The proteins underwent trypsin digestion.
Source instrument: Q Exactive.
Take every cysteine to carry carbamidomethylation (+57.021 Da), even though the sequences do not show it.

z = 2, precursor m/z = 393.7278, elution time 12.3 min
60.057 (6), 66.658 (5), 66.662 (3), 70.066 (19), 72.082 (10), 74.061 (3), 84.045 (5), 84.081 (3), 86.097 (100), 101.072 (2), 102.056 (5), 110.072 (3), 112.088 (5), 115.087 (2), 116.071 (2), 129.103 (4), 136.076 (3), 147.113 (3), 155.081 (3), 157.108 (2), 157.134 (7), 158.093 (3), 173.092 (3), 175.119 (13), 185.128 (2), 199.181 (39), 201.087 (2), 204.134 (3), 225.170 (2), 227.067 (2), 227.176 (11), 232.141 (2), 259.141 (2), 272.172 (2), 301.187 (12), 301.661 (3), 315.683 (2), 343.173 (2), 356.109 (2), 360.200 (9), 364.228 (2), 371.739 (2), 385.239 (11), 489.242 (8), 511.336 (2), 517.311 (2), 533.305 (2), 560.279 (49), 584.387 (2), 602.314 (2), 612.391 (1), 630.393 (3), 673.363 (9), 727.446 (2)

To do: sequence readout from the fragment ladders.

The neutral mass of the precursor (m/z 393.7278, 2+) is 785.441 Da.

Start at 19.018 (water plus a proton) and follow the y series from the C-terminus:
y1 175.119: +156.101 = R
y2 232.141: +57.022 = G
y3 360.200: +128.059 = Q
y4 489.242: +129.042 = E
y5 560.279: +71.037 = A
y6 673.363: +113.084 = L/I
Delta mass, final y ion to intact peptide (MH+): 113.09 = L/I

Result: LLAEQGR, 785.440 Da (calculated). The ladders do not distinguish L from I.

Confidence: 99%
Interpreted peaks: imm(E-18) 84.05 | imm(L/I) 86.10 | imm(Q) 101.07 | imm(E) 102.06 | imm(R-17) 112.09 | y1-18 157.11 | internal-LA-28 157.13 | y1-17 158.09 | internal-AE-28 173.09 | y1 175.12 | internal-LA 185.13 | a2 199.18 | internal-AE 201.09 | b2 227.18 | y2 232.14 | y3-17 343.17 | y3 360.20 | y4 489.24 | y5 560.28 | y6 673.36